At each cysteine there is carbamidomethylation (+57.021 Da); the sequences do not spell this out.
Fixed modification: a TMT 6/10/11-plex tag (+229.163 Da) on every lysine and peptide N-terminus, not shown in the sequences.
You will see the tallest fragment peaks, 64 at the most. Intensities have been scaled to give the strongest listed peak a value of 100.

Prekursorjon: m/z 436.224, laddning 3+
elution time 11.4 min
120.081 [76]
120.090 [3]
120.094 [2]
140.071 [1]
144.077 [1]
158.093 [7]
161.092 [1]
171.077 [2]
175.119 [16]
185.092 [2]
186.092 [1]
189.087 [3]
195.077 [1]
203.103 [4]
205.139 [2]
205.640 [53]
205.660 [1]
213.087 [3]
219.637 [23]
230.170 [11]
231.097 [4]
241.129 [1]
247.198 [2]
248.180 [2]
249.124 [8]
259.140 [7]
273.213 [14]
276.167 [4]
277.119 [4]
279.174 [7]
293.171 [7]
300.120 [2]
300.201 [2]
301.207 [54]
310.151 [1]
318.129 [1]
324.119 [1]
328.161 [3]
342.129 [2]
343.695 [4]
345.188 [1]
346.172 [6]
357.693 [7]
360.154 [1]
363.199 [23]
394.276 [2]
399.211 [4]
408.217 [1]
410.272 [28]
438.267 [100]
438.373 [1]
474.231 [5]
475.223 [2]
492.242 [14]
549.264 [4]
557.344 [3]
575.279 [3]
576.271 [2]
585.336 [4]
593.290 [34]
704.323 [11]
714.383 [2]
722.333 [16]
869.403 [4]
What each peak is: immonium F = 120.081, y1-NH3 = 158.093, internal-ST-CO = 161.092, internal-ST-H2O = 171.077, y1 = 175.119, internal-ST = 189.087, internal-ET-CO = 203.103, internal-ET-H2O = 213.087, b2^2 = 219.637, intact tag = 230.170, internal-ET = 231.097, internal-FE-CO = 249.124, y2-NH3 = 259.140, a1 = 273.213, y2 = 276.167, internal-FE = 277.119, b3^2 = 293.171, internal-TES-H2O = 300.120, b1 = 301.207, internal-TES = 318.129, y3-H2O = 345.188, y3-NH3 = 346.172, b4^2 = 357.693, y3 = 363.199, b5-H2O^2 = 399.211, b5^2 = 408.217, a2 = 410.272, b2 = 438.267, y4-H2O = 474.231, y4 = 492.242, a3 = 557.344, y5-H2O = 575.279, b3 = 585.336, y5 = 593.290, y6-H2O = 704.323, b4 = 714.383, y6 = 722.333, y7 = 869.403
Peptide call: AHFETESTR - 0.99
Calculated monoisotopic mass: 1305.6516 Da
Intensity explained: 83%
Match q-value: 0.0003
Neutral mass: 1305.650 Da
Residues whose order the peaks leave open: none

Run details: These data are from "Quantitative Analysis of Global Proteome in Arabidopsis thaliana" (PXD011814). Organism of origin: Arabidopsis thaliana. Recorded for this sample: material: seedling. Enzyme: trypsin. For these measurements the instrument was Q Exactive and fragmentation was done by HCD.